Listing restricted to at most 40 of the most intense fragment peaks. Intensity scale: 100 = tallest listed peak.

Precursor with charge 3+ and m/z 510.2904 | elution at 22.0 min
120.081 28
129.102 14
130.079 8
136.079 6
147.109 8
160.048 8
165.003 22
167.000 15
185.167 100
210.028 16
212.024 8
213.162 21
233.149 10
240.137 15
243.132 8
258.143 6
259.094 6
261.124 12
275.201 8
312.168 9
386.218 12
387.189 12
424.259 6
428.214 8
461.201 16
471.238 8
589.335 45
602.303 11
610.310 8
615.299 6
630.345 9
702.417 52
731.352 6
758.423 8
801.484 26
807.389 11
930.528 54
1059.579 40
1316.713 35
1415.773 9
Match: LVGSIEEVIENAKK, firm
Modified residues: none | Chemical formula: C67H117N17O23 | Calculated mass: 1527.8508 Da | Mass error: -0.9 ppm | Matched intensity: 64% | Bonds covered: 8 of 13 | Protein: ATP synthase subunit beta (atpD, A0A9W3QPY0) | Observed mass: 1527.849 Da | Residues the ladder does not order: S4-I5, E10-K14
Peaks accounted for:
129.102: y1-H2O
185.167: a2
213.162: b2
240.137: int GSI-H2O
258.143: int GSI
259.094: int EE
387.189: int GSIE
428.214: int IENA
589.335: y5
630.345: y11^2+
702.417: y6
801.484: y7
930.528: y8
1059.579: y9
1316.713: y12
1415.773: y13

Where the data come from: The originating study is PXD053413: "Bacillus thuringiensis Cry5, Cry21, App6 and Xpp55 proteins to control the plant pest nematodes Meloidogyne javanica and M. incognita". The sample comes from Bacillus thuringiensis. The study tested the toxicity of Bacillus thuringiensis crystal proteins (Cry5, Cry21, App6, Xpp55) against the root-knot nematodes Meloidogyne javanica and M. incognita, in vitro and in planta with wild Bt strains. A single proteomic run was acquired, probably to identify the crystal proteins of a Bt strain. Enzymatic digestion was performed using trypsin. Instrument = TripleTOF 6600.